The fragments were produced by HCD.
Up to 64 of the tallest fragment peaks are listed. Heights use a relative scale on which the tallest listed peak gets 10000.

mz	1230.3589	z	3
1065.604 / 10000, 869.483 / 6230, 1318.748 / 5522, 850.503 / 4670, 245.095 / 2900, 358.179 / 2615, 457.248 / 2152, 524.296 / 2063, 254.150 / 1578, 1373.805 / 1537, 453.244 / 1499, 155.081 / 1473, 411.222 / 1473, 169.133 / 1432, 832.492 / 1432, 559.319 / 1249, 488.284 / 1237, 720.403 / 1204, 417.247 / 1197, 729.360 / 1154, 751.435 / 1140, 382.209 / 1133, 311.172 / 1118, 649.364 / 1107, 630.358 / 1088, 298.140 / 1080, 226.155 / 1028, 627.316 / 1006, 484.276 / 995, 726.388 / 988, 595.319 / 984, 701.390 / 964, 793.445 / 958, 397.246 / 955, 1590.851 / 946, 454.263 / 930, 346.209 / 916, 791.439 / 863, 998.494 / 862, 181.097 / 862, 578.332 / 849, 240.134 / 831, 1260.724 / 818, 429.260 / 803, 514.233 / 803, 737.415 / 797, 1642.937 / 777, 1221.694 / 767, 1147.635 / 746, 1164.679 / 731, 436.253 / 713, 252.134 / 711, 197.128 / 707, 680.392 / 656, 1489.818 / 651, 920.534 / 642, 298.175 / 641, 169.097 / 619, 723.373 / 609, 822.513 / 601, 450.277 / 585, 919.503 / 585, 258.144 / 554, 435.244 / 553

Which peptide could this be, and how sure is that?
- LGPVSPSLVPAEILPTAPM[Oxidation]LVTGNPGVPVPAAAAAAAQK | almost certain

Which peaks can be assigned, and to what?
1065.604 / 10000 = y12, 869.483 / 6230 = y10, 1318.748 / 5522 = y15, 850.503 / 4670 = b9, 245.095 / 2900 = internal-PM[Oxidation], 358.179 / 2615 = internal-PM[Oxidation]L, 457.248 / 2152 = internal-PM[Oxidation]LV, 524.296 / 2063 = ?, 254.150 / 1578 = internal-GPV, 1373.805 / 1537 = b14, 453.244 / 1499 = internal-PAAAAA, 155.081 / 1473 = internal-GP, 411.222 / 1473 = internal-PAEI, 169.133 / 1432 = internal-PV-CO, 832.492 / 1432 = b9-H2O, 559.319 / 1249 = y6, 488.284 / 1237 = y5, 720.403 / 1204 = ?, 417.247 / 1197 = y4, 729.360 / 1154 = ?, 751.435 / 1140 = b8, 382.209 / 1133 = internal-PAAAA, 311.172 / 1118 = internal-PAAA, 649.364 / 1107 = ?, 630.358 / 1088 = y7, 298.140 / 1080 = internal-PAE, 226.155 / 1028 = ?, 627.316 / 1006 = internal-PTAPM[Oxidation]L, 484.276 / 995 = ?, 726.388 / 988 = ?, 595.319 / 984 = ?, 701.390 / 964 = y8, 793.445 / 958 = ?, 397.246 / 955 = internal-PSLV, 1590.851 / 946 = y18, 454.263 / 930 = b5, 346.209 / 916 = y3, 791.439 / 863 = ?, 998.494 / 862 = ?, 181.097 / 862 = ?, 578.332 / 849 = ?, 240.134 / 831 = internal-PAA, 1260.724 / 818 = b13, 429.260 / 803 = ?, 514.233 / 803 = internal-PTAPM[Oxidation], 737.415 / 797 = ?, 1642.937 / 777 = b17, 1221.694 / 767 = y14, 1147.635 / 746 = b12, 1164.679 / 731 = y13, 436.253 / 713 = b5-H2O, 252.134 / 711 = ?, 197.128 / 707 = internal-PV, 680.392 / 656 = ?, 1489.818 / 651 = y17, 920.534 / 642 = ?, 298.175 / 641 = internal-PSL, 169.097 / 619 = internal-PA, 723.373 / 609 = ?, 822.513 / 601 = a9, 450.277 / 585 = ?, 919.503 / 585 = ?, 258.144 / 554 = y2-NH3, 435.244 / 553 = y10^2

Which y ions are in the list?
y3, y4, y5, y6, y7, y8, y10, y12, y13, y14, y15, y17 and y18.

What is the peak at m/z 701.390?
Peak m/z 701.390 -> y8: the last 8 residues (AAAAAAQK), charge 1+.